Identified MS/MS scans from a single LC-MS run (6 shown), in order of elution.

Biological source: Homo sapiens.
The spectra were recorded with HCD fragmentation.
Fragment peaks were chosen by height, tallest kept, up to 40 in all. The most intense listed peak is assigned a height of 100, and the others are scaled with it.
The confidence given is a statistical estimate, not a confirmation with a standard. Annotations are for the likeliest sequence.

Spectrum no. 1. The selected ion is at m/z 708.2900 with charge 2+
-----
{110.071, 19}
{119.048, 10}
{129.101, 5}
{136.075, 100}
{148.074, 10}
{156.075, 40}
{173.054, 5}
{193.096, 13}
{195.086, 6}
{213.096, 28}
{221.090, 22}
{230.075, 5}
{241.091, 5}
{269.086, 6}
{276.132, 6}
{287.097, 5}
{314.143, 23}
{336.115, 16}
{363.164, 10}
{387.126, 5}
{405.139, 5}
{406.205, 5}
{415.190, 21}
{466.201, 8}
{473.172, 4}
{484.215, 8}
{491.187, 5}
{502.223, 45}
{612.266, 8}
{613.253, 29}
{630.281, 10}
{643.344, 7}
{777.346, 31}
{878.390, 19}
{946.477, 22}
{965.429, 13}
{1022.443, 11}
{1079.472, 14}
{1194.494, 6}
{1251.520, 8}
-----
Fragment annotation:
136.075  imm. Y
502.223  y5+
156.075  y1+
777.346  y7+
613.253  y6-NH3+
213.096  y2+
314.143  y3+
221.090  b2+
415.190  y4+
110.071  imm. H
878.390  y8+
336.115  b3+
1079.472  y11+
193.096  a2+
965.429  y9+
1022.443  y10+
363.164  internal FQS
630.281  y6+
1251.520  y13+
484.215  y5-H2O+
612.266  y6-H2O+
276.132  internal FQ
1194.494  y12+
195.086  y2-H2O+
287.097  internal GDGG
173.054  internal GD
230.075  internal GDG
Top hit: YGDGGSTFQSTTGH isolated at M+1, probability 90%
Matched intensity: 84%; Species: Homo sapiens

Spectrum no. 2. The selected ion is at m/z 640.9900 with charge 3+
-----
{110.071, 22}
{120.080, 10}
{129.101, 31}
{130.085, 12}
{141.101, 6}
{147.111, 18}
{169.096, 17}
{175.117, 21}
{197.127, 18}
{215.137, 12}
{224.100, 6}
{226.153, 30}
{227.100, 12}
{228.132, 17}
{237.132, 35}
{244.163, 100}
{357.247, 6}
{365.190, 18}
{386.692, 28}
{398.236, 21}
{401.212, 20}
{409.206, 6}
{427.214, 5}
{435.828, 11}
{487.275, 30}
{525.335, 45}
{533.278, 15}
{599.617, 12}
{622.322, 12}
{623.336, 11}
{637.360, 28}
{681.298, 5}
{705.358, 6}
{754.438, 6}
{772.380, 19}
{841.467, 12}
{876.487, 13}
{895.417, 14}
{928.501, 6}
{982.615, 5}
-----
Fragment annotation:
244.163  y2+
525.335  y5+
237.132  b2+
129.101  y1-H2O+
226.153  y2-H2O+
110.071  imm. H
147.111  y1+
365.190  b3+
169.096  internal PA
533.278  b5-H2O+
895.417  b9+
841.467  y8+
130.085  y1-NH3+
622.322  b6+
141.101  internal PA-CO
357.247  y3+
754.438  y7+
928.501  y9+
705.358  b7-H2O+
Top hit: VHQSVATDGPSSTQPALPK isolated at M+1, probability 90%
Matched intensity: 57%; Species: Homo sapiens

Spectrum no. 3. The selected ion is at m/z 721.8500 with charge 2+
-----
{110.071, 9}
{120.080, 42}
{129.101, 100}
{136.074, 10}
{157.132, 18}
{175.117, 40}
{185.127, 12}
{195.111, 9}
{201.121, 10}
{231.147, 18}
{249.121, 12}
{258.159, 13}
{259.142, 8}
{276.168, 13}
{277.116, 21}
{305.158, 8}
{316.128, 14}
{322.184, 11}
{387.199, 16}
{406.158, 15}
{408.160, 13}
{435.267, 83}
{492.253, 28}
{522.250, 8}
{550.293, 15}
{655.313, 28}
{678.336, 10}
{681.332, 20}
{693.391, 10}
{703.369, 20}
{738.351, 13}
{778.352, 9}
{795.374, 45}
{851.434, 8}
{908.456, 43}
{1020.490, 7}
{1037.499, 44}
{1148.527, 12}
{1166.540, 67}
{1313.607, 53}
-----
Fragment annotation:
435.267  y3+
1166.540  y9+
1313.607  y10+
795.374  y6+
1037.499  y8+
908.456  y7+
120.080  imm. F
175.117  y1+
277.116  internal FE
681.332  y5+
387.199  b3-H2O+
550.293  y4+
406.158  internal FEE
276.168  b2+
258.159  b2-H2O+
1148.527  y9-H2O+
249.121  internal FE-CO
322.184  y2+
778.352  y6-NH3+
259.142  b2-NH3+
305.158  y2-NH3+
Top hit: KFEELNMDLFR isolated at M+1, probability 90%
Matched intensity: 63%; Species: Homo sapiens

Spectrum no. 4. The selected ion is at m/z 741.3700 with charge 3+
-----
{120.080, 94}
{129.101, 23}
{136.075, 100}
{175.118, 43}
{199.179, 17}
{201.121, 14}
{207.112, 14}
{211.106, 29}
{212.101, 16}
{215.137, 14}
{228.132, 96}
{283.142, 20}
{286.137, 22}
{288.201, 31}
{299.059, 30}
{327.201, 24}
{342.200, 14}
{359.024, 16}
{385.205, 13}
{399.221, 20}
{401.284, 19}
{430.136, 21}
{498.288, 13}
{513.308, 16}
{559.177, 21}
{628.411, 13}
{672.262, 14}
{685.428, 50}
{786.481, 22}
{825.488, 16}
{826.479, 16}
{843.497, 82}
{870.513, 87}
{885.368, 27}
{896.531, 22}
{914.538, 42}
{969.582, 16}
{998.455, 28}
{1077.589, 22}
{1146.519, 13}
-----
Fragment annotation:
136.075  imm. Y
228.132  internal NL
120.080  imm. F
843.497  y8+
685.428  y6+
175.118  y1+
914.538  y9+
288.201  y2+
786.481  y7+
1077.589  y10+
896.531  y9-H2O+
401.284  y3+
826.479  y8-NH3+
825.488  y8-H2O+
212.101  internal PN
628.411  y5+
Top hit: [+42.0106]-QVPNC[+57.0215]DEIFYAGTGNLLLR, probability 99%
Matched intensity: 57%; Species: Homo sapiens

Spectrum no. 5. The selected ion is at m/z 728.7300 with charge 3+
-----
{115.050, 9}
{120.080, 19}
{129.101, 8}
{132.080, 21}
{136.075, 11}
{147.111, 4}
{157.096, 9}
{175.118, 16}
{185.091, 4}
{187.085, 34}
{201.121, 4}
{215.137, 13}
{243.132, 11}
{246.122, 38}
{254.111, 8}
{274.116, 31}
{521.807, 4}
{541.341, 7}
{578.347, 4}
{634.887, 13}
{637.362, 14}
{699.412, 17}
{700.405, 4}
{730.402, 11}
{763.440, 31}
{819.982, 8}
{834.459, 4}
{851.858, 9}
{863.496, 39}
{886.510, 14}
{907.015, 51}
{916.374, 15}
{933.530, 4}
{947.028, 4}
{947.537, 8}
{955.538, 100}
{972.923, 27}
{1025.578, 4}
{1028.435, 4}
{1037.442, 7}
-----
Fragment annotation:
955.538  y17++
907.015  y16++
863.496  y15++
246.122  a2+
763.440  y13++
274.116  b2+
120.080  imm. F
699.412  y12++
175.118  y1+
886.510  y8+
637.362  y17+++
215.137  internal EL-CO
634.887  y11++
243.132  internal EL
157.096  internal GV
947.537  y17-NH3++ 13C
129.101  internal GV-CO
819.982  y14++
541.341  y5+
947.028  y17-NH3++
1025.578  y9-NH3+
185.091  internal PS
521.807  y9++
201.121  internal SL
578.347  y10++
Top hit: SWPSSLQELLRPTFPGVIR isolated at M+1, probability 90%
Matched intensity: 73%; Species: Homo sapiens

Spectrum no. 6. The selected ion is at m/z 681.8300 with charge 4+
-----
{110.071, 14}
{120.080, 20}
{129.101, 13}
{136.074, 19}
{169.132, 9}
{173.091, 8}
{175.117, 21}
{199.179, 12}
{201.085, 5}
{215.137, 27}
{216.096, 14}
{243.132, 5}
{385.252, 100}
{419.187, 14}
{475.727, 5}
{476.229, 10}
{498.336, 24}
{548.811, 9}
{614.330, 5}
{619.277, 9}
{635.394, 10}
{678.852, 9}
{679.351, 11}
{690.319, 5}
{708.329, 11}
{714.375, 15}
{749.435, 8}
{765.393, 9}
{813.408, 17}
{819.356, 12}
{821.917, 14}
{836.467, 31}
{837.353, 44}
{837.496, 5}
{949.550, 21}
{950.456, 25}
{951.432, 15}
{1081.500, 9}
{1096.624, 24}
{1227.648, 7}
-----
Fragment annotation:
385.252  y3+
836.467  y7+
215.137  internal EL-CO
950.456  b9+
498.336  y4+
1096.624  y9+
949.550  y8+
175.117  y1+
120.080  imm. F
813.408  y14-NH3++
714.375  y12++
216.096  internal NT
821.917  y14++
110.071  imm. H
419.187  b8++
819.356  b8-H2O+
679.351  y11++ 13C
708.329  b7+
635.394  y5+
476.229  b9++ 13C
678.852  y11++
1081.500  b10+
548.811  y9++
619.277  b6-H2O+
749.435  y6+
173.091  internal TA
1227.648  y10+
201.085  internal AE
475.727  b9++
614.330  y10++
243.132  internal EL
690.319  b7-H2O+
Top hit: PAHETTAELMNTAEMFLSNHIPLR isolated at M+1, probability 85%
Matched intensity: 81%; Species: Homo sapiens